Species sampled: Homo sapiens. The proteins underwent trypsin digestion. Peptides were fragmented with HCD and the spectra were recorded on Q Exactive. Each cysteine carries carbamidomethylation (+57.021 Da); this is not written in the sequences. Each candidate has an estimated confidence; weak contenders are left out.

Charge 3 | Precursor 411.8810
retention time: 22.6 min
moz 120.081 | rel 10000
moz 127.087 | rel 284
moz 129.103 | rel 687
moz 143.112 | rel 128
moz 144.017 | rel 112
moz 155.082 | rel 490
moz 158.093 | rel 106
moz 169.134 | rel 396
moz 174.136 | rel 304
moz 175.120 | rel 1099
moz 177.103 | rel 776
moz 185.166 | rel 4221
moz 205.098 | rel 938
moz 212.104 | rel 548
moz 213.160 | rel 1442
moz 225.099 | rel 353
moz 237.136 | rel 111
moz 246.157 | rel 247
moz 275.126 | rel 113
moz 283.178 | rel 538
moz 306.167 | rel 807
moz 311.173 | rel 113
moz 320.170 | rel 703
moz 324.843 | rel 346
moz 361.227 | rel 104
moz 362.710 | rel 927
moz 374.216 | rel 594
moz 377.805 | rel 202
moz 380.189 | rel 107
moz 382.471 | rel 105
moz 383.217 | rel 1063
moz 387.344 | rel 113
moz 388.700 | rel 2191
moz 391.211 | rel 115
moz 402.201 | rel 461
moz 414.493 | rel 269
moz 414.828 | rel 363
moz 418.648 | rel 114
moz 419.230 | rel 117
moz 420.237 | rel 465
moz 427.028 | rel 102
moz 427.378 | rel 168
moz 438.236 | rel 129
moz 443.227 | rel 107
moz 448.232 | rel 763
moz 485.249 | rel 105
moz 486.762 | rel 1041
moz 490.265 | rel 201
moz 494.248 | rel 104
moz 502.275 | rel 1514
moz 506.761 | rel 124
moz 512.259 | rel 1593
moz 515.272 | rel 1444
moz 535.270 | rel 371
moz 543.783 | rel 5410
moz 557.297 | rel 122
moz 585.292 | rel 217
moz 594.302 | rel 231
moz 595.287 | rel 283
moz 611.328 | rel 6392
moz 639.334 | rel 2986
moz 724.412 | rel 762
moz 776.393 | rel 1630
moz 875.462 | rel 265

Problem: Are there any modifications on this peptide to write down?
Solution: No reportable modification.

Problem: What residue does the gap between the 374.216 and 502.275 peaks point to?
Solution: Measured gap 128.059 versus residue mass 128.059: a match to glutamine (Q).

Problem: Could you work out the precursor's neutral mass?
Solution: The expression (m/z − 1.00728) × 3 evaluates to 1232.621 Da.

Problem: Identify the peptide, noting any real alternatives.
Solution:
#1 FGGPVHHQAQR (99%)

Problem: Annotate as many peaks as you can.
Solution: 175.120 (y(1)), 374.216 (y(3)), 502.275 (y(4)), 639.334 (y(5)), 320.170 (y(5)++), 776.393 (y(6)), 388.700 (y(6)++), 875.462 (y(7)), 438.236 (y(7)++), 486.762 (y(8)++), 324.843 (y(8)+++), 515.272 (y(9)++), 543.783 (y(10)++), 205.098 (b(2)), 158.093 (y(1)-NH3), 485.249 (y(4)-NH3), 380.189 (y(6)-NH3++), 506.761 (y(9)-NH3++), 535.270 (y(10)-NH3++), 177.103 (a(2)), 127.087 (int(GP-CO)), 155.082 (int(GP)), 212.104 (int(GGP)), 237.136 (int(VH)), 275.126 (int(HH)), 311.173 (int(GGPV)), 391.211 (int(GPVH)), 120.081 (imm F)